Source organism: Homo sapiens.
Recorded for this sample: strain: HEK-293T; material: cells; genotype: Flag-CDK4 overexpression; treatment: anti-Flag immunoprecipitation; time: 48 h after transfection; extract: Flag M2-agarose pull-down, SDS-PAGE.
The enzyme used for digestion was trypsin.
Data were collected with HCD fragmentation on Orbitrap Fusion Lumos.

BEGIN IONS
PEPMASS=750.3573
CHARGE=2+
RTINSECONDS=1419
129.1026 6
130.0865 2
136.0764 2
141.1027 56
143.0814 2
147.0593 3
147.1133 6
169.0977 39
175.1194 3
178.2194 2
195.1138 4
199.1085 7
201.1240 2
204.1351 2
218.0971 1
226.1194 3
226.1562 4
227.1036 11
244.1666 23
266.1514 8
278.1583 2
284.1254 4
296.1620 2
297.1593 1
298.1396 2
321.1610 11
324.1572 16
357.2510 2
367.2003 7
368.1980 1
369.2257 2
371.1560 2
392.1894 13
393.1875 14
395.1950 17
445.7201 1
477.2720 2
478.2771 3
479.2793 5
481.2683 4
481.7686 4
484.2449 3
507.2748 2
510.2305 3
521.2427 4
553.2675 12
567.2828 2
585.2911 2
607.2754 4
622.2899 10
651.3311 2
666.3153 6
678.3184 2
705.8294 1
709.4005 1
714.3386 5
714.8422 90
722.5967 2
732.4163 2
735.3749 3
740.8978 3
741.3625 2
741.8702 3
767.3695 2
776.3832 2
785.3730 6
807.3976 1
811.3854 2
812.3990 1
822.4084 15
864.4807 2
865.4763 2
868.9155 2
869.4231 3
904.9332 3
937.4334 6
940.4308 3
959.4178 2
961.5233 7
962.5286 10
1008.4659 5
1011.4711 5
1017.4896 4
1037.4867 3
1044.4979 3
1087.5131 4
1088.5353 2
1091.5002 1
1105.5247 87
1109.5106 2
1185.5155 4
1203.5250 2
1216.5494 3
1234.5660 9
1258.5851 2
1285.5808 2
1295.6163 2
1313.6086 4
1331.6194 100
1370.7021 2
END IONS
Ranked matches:
1. APPEPADSLTEAC[+71.0371]K (0.75)
Measured neutral mass: 1498.700 Da
What each peak is: 129.10 -> y1-H2O, 130.09 -> y1-NH3, 141.10 -> a2, 147.11 -> y1, 169.10 -> b2, 195.11 -> int(PP), 199.11 -> int(PE-CO), 201.12 -> int(SL), 227.10 -> int(PE), 266.15 -> b3, 284.13 -> int(PAD), 298.14 -> int(EPA), 321.16 -> y2, 324.16 -> int(PPE), 367.20 -> a4, 371.16 -> int(PADS), 395.20 -> b4, 484.24 -> int(PADSL), 521.24 -> y4, 553.27 -> y10^2, 585.29 -> int(PADSLT), 607.28 -> int(PPEPAD), 622.29 -> y5, 666.32 -> y12^2, 678.32 -> b7, 705.83 -> y13-H2O^2, 714.84 -> y13^2, 735.37 -> y6, 741.36 -> precursor-H2O^2, 741.87 -> precursor-H2O^2 M+1, 822.41 -> y7, 937.43 -> y8, 1008.47 -> y9, 1087.51 -> y10-H2O, 1105.52 -> y10, 1216.55 -> y11-H2O, 1234.57 -> y11, 1313.61 -> y12-H2O, 1331.62 -> y12